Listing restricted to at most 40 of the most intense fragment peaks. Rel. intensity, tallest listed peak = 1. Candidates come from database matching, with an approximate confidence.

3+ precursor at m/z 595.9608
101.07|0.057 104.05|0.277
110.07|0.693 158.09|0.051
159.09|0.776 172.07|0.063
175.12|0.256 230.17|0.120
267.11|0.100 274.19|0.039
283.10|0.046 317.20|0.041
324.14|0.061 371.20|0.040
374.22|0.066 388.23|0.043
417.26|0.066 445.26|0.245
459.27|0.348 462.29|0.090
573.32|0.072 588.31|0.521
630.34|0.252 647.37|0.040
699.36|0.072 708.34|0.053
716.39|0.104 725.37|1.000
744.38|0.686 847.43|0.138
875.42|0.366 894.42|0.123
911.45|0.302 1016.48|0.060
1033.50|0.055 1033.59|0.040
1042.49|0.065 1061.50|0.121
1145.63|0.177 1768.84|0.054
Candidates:
* [TMT6plex]-SGAQGNMWHEANVR: 0.99
Modified residues: a TMT 6/10/11-plex tag on the N-terminus
Monoisotopic mass: 1784.8579 Da
Precursor error: +1.5 ppm
Bond coverage: 13 of 13
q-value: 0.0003
Source protein: Trypsin-containing gene product A (trypsin A, A0A1T4JH19)
Position in protein: 267-280
Taxon: Nematostella vectensis
Order taken from the database: none
Labelled peaks: 101.07 is imm(Q) | 104.05 is imm(M) | 110.07 is imm(H) | 158.09 is y1-NH3 | 159.09 is imm(W) | 172.07 is internal GN | 175.12 is y1 | 230.17 is cleaved tag | 267.11 is internal HE | 274.19 is y2 | 317.20 is b1 | 324.14 is internal WH | 371.20 is y3-NH3 | 374.22 is b2 | 388.23 is y3 | 417.26 is a3 | 445.26 is b3 | 459.27 is y4 | 573.32 is b4 | 588.31 is y5 | 630.34 is b5 | 708.34 is y6-NH3 | 716.39 is a6 | 725.37 is y6 | 744.38 is b6 | 847.43 is a7 | 875.42 is b7 | 894.42 is y7-NH3 | 911.45 is y7 | 1033.50 is a8 | 1042.49 is y8 | 1061.50 is b8

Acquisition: organism=Nematostella vectensis. Protein digestion was performed with trypsin. The measurements were made on Q Exactive.